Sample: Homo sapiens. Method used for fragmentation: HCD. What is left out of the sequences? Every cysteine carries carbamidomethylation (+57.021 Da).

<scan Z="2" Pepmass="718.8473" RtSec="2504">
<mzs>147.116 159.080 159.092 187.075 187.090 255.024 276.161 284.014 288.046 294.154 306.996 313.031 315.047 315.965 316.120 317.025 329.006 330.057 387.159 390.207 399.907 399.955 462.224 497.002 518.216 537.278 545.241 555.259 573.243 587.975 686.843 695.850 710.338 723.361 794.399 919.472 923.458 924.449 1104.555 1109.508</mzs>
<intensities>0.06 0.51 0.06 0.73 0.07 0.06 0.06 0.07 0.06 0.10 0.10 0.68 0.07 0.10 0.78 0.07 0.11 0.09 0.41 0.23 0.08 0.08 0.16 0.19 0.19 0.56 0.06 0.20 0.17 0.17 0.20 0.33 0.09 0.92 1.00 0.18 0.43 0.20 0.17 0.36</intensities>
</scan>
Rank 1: (carb)-RKDAEAWFNEK
Confidence: 90%
Mods: carbamylation on the N-terminus
Calculated mass: 1435.6844 Da
Cleavages seen: 3 of 10
Assigned peaks: 159.09 (imm(W)), 462.22 (y7²⁺), 555.26 (y9²⁺), 710.34 (precursor-NH3²⁺), 794.40 (y6), 1109.51 (y9)